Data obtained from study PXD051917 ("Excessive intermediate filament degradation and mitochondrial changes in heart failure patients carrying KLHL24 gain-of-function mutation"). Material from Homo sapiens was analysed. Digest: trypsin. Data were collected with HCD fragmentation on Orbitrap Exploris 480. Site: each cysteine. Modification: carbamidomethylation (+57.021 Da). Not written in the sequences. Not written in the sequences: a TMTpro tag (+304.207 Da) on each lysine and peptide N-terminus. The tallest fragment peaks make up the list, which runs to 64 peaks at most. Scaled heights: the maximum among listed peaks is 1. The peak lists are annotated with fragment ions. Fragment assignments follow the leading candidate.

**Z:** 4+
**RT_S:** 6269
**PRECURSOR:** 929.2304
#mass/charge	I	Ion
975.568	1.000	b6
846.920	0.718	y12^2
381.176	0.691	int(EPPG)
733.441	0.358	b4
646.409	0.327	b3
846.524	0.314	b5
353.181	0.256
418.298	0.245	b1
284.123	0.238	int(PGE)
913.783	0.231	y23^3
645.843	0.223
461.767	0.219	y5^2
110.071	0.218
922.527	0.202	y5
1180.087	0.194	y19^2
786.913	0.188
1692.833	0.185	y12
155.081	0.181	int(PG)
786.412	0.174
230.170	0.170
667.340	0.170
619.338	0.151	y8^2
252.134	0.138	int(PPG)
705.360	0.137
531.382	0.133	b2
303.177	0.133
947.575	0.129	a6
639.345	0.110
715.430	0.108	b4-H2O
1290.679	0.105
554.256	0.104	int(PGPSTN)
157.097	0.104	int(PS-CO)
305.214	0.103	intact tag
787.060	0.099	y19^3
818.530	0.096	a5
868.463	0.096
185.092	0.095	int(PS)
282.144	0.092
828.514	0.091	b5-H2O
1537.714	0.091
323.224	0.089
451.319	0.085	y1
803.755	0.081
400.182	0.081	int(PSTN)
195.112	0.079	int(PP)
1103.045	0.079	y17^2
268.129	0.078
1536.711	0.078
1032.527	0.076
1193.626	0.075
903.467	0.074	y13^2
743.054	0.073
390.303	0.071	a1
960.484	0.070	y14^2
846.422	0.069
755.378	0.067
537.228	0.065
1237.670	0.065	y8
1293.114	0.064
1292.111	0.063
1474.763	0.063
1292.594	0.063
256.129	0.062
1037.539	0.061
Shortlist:
1) LLDSLEPPGEPGPSTNIPENDTVDGREEK - confident, 99%
Mods: only the fixed ones
Monoisotopic mass: 3712.8929 Da
Precursor mass error: -0.1 ppm
Bonds covered: 14 of 28
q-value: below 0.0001
Protein match: Protein TFG (TFG, Q92734)
Position in protein: 119-147
Taxon: Homo sapiens
Observed mass: 3712.892 Da
Residues whose order the peaks leave open: P7-E10, P11-G12, P13-T15, P18-D21, T22-D24, G25-E28